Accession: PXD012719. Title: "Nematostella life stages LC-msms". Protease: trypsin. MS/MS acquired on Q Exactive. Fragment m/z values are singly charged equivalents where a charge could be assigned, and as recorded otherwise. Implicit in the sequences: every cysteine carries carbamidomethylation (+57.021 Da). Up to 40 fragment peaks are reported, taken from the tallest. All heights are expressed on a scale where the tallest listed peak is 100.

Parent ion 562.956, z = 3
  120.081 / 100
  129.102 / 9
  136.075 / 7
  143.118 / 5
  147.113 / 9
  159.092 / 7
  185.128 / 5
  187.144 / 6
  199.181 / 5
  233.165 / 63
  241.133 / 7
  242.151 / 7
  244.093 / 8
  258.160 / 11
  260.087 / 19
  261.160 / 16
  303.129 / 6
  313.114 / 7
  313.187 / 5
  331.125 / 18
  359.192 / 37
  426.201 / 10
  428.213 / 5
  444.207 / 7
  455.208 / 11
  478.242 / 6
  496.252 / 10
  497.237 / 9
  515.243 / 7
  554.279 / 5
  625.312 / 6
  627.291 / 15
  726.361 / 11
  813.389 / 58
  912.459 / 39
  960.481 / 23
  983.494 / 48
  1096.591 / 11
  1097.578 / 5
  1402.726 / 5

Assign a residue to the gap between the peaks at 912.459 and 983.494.
The gap equals 71.035 and corresponds to alanine (A), which has a residue mass of 71.037.

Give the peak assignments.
{"147.113": "y1+", "359.192": "y3+", "496.252": "y4+", "627.291": "y5+", "726.361": "y6+", "813.389": "y7+", "912.459": "y8+", "983.494": "y9+", "1096.591": "y10+", "261.160": "b2+", "129.102": "y1-H2O+", "478.242": "y4-H2O+", "233.165": "a2+", "185.128": "internal AL", "242.151": "internal GAL", "244.093": "internal DGA", "260.087": "internal SDG", "313.187": "internal GALA", "331.125": "internal SDGA", "455.208": "internal SVMH", "120.081": "imm F"}

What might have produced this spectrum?
  LFSDGALAVSVMHPDK - confident

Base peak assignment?
mz=120.081; ion=imm F; description=the immonium ion of phenylalanine